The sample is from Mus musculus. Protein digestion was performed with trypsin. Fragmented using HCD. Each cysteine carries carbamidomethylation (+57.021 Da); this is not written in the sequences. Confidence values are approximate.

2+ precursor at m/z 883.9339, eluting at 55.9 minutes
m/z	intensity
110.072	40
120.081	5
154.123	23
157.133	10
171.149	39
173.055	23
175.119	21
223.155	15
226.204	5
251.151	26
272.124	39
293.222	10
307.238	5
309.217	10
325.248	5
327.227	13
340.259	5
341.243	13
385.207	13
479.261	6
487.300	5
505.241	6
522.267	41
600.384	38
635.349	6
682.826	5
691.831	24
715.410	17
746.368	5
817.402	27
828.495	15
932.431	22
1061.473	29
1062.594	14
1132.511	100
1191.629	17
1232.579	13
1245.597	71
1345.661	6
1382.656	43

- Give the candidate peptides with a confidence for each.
  - [Carbamyl]-EVIHLAEDAEAELER - probable, 90%

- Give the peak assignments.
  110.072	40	H immonium
120.081	5	none
154.123	23	none
157.133	10	none
171.149	39	none
173.055	23	b1
175.119	21	y1
223.155	15	internal-IH-28
226.204	5	none
251.151	26	internal-IH
272.124	39	b2
293.222	10	none
307.238	5	none
309.217	10	none
325.248	5	none
327.227	13	none
340.259	5	none
341.243	13	none
385.207	13	b3
479.261	6	none
487.300	5	none
505.241	6	none
522.267	41	b4
600.384	38	none
635.349	6	b5
682.826	5	y12-18(2+)
691.831	24	y12(2+)
715.410	17	none
746.368	5	y6
817.402	27	y7
828.495	15	none
932.431	22	y8
1061.473	29	y9
1062.594	14	none
1132.511	100	y10
1191.629	17	none
1232.579	13	none
1245.597	71	y11
1345.661	6	none
1382.656	43	y12

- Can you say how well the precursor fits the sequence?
  Calculation gives m/z 883.9314, hence an error of +2.8 ppm.